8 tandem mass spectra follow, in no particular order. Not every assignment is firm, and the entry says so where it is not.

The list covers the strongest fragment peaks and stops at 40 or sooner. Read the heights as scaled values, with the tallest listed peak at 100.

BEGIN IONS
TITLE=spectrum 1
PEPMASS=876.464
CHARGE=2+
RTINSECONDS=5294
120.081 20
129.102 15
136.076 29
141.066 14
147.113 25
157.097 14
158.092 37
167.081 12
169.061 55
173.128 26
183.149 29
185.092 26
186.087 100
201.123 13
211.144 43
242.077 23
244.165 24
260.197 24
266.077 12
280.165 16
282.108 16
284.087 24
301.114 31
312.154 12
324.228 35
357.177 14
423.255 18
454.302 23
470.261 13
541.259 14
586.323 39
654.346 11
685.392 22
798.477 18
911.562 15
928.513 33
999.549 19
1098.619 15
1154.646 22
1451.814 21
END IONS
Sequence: NADPSLNELLVYYLK [0.99]
Fragment assignments:
m/z 147.113: y1 +K
m/z 260.197: y2 +L
m/z 586.323: y4 +YY
m/z 685.392: y5 +V
m/z 798.477: y6 +L
m/z 911.562: y7 +L
m/z 1154.646: y9 +NE
m/z 1451.814: y12 +PSL
m/z 186.087: b2 +NA
m/z 301.114: b3 +D
m/z 129.102: y1-18
m/z 169.061: b2-17
m/z 284.087: b3-17
m/z 158.092: a2
m/z 157.097: internal PS-28
m/z 167.081: internal PS-18
m/z 173.128: internal SL-28
m/z 185.092: internal PS
m/z 201.123: internal SL
m/z 357.177: internal LNE
m/z 470.261: internal LNEL
m/z 541.259: internal PSLNE
m/z 654.346: internal PSLNEL
m/z 136.076: imm Y

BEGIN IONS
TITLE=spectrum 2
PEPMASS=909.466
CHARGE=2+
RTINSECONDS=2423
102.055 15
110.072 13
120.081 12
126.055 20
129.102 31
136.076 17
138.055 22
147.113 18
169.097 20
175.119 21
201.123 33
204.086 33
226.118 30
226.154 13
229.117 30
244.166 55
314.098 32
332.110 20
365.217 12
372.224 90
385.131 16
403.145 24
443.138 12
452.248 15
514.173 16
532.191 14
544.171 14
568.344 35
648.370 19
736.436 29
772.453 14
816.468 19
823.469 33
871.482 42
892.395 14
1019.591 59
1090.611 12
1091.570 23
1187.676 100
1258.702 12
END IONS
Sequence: VEN[+0.9840]SEAPAPVSPAPVPQK [0.95]
Organism: Drosophila melanogaster
Fragment assignments:
m/z 147.113: y1 +K
m/z 372.224: y3 +PQ
m/z 568.344: y5 +PV
m/z 736.436: y7 +PA
m/z 823.469: y8 +S
m/z 1019.591: y10 +PV
m/z 1090.611: y11 +A
m/z 1187.676: y12 +P
m/z 1258.702: y13 +A
m/z 229.117: b2 +VE
m/z 129.102: y1-18
m/z 201.123: a2
m/z 169.097: internal AP
m/z 226.118: internal PQ
m/z 314.098: internal EN[+0.9840]S-18
m/z 332.110: internal EN[+0.9840]S
m/z 365.217: internal PAPV
m/z 403.145: internal N[+0.9840]SEA
m/z 452.248: internal PAPVS
m/z 102.055: imm E

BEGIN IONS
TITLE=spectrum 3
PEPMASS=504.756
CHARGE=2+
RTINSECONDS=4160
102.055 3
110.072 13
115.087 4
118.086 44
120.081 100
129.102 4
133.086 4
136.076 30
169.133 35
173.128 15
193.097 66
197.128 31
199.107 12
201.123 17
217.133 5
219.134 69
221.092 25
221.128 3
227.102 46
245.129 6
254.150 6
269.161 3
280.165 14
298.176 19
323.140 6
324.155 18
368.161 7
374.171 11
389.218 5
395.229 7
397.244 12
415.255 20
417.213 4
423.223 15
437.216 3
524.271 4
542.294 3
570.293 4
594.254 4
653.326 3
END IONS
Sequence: GYFPEPVTV [0.99]
Fragment assignments:
m/z 118.086: y1 +V
m/z 219.134: y2 +T
m/z 415.255: y4 +PV
m/z 221.092: b2 +GY
m/z 368.161: b3 +F
m/z 594.254: b5 +PE
m/z 201.123: y2-18
m/z 397.244: y4-18
m/z 193.097: a2
m/z 169.133: internal PV-28
m/z 197.128: internal PV
m/z 199.107: internal PE-28
m/z 217.133: internal FP-28
m/z 227.102: internal PE
m/z 245.129: internal FP
m/z 280.165: internal PVT-18
m/z 298.176: internal PVT
m/z 324.155: internal PEP
m/z 374.171: internal FPE
m/z 423.223: internal PEPV
m/z 524.271: internal PEPVT
m/z 102.055: imm E
m/z 120.081: imm F
m/z 136.076: imm Y

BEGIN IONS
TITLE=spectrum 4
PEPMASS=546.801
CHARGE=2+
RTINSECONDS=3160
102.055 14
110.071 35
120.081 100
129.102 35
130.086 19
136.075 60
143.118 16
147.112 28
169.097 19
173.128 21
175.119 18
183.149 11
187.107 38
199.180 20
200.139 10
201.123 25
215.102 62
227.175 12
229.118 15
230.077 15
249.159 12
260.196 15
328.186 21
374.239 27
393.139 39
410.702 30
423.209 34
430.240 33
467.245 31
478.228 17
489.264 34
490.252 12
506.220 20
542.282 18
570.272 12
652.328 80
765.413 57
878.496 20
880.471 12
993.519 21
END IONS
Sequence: VDILYN[+0.9840]NIK [0.95] or VDILYNN[+0.9840]IK [0.05]
Organism: Drosophila melanogaster
Fragment assignments (best match):
m/z 147.112: y1 +K
m/z 260.196: y2 +I
m/z 374.239: y3 +N
m/z 489.264: y4 +N[+0.9840]
m/z 652.328: y5 +Y
m/z 765.413: y6 +L
m/z 878.496: y7 +I
m/z 993.519: y8 +D
m/z 215.102: b2 +VD
m/z 328.186: b3 +I
m/z 129.102: y1-18
m/z 130.086: y1-17
m/z 187.107: a2
m/z 199.180: internal IL-28
m/z 201.123: internal DI-28
m/z 227.175: internal IL
m/z 229.118: internal DI
m/z 230.077: internal N[+0.9840]N
m/z 393.139: internal YN[+0.9840]N
m/z 506.220: internal LYN[+0.9840]N
m/z 136.075: imm Y

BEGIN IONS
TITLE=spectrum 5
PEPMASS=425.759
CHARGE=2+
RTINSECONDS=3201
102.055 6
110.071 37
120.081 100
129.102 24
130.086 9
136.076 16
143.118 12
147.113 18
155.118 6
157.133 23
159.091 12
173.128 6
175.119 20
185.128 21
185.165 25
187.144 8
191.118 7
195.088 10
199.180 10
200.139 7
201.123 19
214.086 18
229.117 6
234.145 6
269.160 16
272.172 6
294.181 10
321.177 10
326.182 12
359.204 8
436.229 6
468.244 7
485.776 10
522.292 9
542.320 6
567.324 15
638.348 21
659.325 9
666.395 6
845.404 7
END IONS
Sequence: LAVGAIGHL [0.98]
Organism: Drosophila melanogaster
Fragment assignments:
m/z 269.160: y2 +HL
m/z 326.182: y3 +G
m/z 567.324: y6 +GAI
m/z 666.395: y7 +V
m/z 185.128: b2 +LA
m/z 157.133: a2
m/z 110.071: imm H

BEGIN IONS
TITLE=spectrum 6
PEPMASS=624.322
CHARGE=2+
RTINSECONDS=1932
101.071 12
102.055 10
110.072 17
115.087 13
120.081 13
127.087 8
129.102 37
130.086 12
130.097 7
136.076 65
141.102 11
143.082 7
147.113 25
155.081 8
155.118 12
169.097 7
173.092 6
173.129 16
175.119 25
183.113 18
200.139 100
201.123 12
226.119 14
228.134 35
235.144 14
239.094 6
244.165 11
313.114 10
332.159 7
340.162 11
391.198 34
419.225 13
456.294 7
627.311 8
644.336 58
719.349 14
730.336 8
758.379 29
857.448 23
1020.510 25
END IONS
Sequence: NLYVNPQNSAK [0.99]
Organism: Drosophila melanogaster
Fragment assignments:
m/z 147.113: y1 +K
m/z 419.225: y4 +NSA
m/z 644.336: y6 +PQ
m/z 758.379: y7 +N
m/z 857.448: y8 +V
m/z 1020.510: y9 +Y
m/z 228.134: b2 +NL
m/z 391.198: b3 +Y
m/z 129.102: y1-18
m/z 130.086: y1-17
m/z 201.123: y2-17
m/z 627.311: y6-17
m/z 200.139: a2
m/z 226.119: internal PQ
m/z 340.162: internal NPQ
m/z 101.071: imm Q
m/z 136.076: imm Y

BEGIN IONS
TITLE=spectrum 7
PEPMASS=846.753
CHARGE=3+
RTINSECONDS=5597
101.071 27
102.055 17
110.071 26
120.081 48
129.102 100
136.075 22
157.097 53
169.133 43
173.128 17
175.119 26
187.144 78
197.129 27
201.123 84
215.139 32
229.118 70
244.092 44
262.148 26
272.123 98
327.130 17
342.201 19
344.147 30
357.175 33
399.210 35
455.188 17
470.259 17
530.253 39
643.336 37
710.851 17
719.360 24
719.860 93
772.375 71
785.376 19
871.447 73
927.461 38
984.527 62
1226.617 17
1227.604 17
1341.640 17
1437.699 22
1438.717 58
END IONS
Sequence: GVDLDQLLDMPN[+0.9840]NQLVELMHSR [0.55] or GVDLDQLLDMPNN[+0.9840]QLVELMHSR [0.30]
Organism: Drosophila melanogaster
Fragment assignments (best match):
m/z 175.119: y1 +R
m/z 262.148: y2 +S
m/z 399.210: y3 +H
m/z 530.253: y4 +M
m/z 643.336: y5 +L
m/z 772.375: y6 +E
m/z 871.447: y7 +V
m/z 984.527: y8 +L
m/z 1226.617: y10 +NQ
m/z 1341.640: y11 +N[+0.9840]
m/z 1438.717: y12 +P
m/z 719.860: y12(2+)
m/z 785.376: y13(2+) +M
m/z 157.097: b2 +GV
m/z 272.123: b3 +D
m/z 710.851: y12-18(2+)
m/z 129.102: a2
m/z 201.123: internal DL-28
m/z 229.118: internal DL
m/z 244.092: internal DQ
m/z 327.130: internal PN[+0.9840]N
m/z 342.201: internal LLD
m/z 344.147: internal DLD
m/z 357.175: internal LDQ
m/z 455.188: internal PN[+0.9840]NQ
m/z 470.259: internal LDQL
m/z 101.071: imm Q
m/z 102.055: imm E
m/z 110.071: imm H

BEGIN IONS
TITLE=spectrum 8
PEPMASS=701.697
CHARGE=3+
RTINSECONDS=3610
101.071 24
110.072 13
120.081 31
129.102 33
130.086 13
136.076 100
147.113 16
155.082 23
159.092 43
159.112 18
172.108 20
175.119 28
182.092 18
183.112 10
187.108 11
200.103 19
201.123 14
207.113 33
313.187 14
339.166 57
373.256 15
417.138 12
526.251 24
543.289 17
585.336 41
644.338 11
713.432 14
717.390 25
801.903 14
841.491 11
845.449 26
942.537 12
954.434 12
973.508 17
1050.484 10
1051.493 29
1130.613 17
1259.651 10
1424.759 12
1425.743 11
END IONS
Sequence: QAIWDDIESTTQKPDVVR picked at isotope +2 [0.90]
Organism: Drosophila melanogaster
Fragment assignments:
m/z 175.119: y1 +R
m/z 373.256: y3 +VV
m/z 585.336: y5 +PD
m/z 713.432: y6 +K
m/z 841.491: y7 +Q
m/z 942.537: y8 +T
m/z 1130.613: y10 +ST
m/z 1259.651: y11 +E
m/z 801.903: y14(2+) +DDI
m/z 200.103: b2 +QA
m/z 313.187: b3 +I
m/z 182.092: b2-18
m/z 101.071: a1
m/z 172.108: a2
m/z 417.138: internal WDD
m/z 159.092: imm W

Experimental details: Taxon: Drosophila melanogaster. The digesting enzyme was trypsin. For these measurements the instrument was Q Exactive and fragmentation was done by HCD.